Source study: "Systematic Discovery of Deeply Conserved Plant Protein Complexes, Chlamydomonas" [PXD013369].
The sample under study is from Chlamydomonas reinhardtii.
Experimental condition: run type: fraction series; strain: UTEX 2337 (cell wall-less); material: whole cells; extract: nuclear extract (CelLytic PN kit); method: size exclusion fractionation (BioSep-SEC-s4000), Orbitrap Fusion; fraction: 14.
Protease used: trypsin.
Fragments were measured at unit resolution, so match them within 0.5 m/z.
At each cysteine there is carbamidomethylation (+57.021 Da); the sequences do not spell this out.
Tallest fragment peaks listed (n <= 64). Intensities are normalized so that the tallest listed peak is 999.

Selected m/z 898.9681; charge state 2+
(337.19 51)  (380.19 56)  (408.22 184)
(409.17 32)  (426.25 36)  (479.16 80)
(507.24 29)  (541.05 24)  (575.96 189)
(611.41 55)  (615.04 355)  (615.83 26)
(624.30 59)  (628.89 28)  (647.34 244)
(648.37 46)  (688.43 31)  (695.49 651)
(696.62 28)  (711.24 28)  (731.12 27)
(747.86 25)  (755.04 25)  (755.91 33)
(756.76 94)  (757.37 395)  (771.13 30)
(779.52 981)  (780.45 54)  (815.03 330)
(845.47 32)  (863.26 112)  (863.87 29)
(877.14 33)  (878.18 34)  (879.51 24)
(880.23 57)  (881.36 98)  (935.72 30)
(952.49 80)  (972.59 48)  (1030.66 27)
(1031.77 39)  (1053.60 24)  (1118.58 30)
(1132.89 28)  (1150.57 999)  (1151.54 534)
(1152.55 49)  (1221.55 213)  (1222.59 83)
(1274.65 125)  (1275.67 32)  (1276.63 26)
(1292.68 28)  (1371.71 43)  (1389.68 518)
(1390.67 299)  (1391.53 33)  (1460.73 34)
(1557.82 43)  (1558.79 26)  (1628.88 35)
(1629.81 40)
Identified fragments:
426.25,y4
624.30,y6
711.24,y7
952.49,y10
1053.60,y11
1150.57,y12
575.96,y12 2+
1221.55,y13
611.41,y13 2+
1292.68,y14
1389.68,y15
695.49,y15 2+
1460.73,y16
1557.82,y17
779.52,y17 2+
1628.88,y18
815.03,y18 2+
863.26,y19 2+
337.19,b4
408.22,b5
647.34,b8
845.47,b10
1274.65,y14-H2O
380.19,a5
648.37,b8 13C
1151.54,y12 13C
1222.59,y13 13C
1390.67,y15 13C
1558.79,y17 13C
1629.81,y18 13C
Ranked matches: {"APAPAPAAPTGPSSPTPGPR": "confident"}
PTMs: none | Molecular formula: C79H125N23O25 | Monoisotopic mass: 1795.9217 Da | Explained intensity: 76% | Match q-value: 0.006 | From protein: dihydrolipoyllysine-residue succinyltransferase (CHLRE_07g343700v5, A8ITS8) | Residues: 200-219 | Taxon: Chlamydomonas reinhardtii | Order not fixed by the main ion series: G11-S13, P15-T16, P17-R20